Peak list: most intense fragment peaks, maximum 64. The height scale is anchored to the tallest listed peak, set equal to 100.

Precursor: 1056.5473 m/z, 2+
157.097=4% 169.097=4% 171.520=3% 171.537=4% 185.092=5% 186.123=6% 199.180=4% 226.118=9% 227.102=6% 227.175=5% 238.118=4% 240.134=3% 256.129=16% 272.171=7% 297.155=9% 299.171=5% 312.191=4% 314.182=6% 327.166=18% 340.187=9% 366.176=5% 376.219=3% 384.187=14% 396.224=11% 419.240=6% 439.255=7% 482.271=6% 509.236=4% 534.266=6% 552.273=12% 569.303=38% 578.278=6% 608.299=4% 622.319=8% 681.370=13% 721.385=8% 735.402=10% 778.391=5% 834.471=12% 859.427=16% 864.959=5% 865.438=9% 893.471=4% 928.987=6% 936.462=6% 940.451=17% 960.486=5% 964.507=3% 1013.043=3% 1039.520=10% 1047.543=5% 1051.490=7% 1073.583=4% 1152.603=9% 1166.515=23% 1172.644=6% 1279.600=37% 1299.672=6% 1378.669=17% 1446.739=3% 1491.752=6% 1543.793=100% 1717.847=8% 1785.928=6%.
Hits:
  SPAAGK[Carbamidomethyl]PFFLVGSDYVFPR (0.90)
Formula: C101H146N24O26; Monoisotopic mass: 2111.0840 Da; Matched intensity: 58%; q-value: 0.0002; Order not shown by the fragments: S1-P2, G12-D14, Y15-V16, P18-R19
Annotated peaks: 157.097 a2, 169.097 internal PA, 185.092 b2, 238.118 b3-H2O, 240.134 internal PAA, 256.129 b3, 272.171 y2, 297.155 internal PAAG, 299.171 a4, 314.182 internal AGK[Carbamidomethyl], 327.166 b4, 366.176 b5-H2O, 384.187 b5, 419.240 y3, 482.271 internal PAAGK[Carbamidomethyl], 552.273 b6-NH3, 569.303 b6, 681.370 y5, 778.391 y6-H2O, 864.959 y14(2+), 893.471 y15(2+), 928.987 y16(2+), 940.451 y8, 960.486 b9, 964.507 y17(2+), 1039.520 y9, 1047.543 p-H2O(2+), 1073.583 b10, 1152.603 y10, 1172.644 b11, 1299.672 y11, 1446.739 y12, 1543.793 y13, 1785.928 y15

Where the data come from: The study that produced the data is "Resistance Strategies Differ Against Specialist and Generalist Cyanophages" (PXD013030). Recorded for this sample: organism: Synechococcus; treatment: cyanophage infection. Peptides were produced with trypsin as the protease. Fragment spectra were generated by HCD and measured on Q Exactive.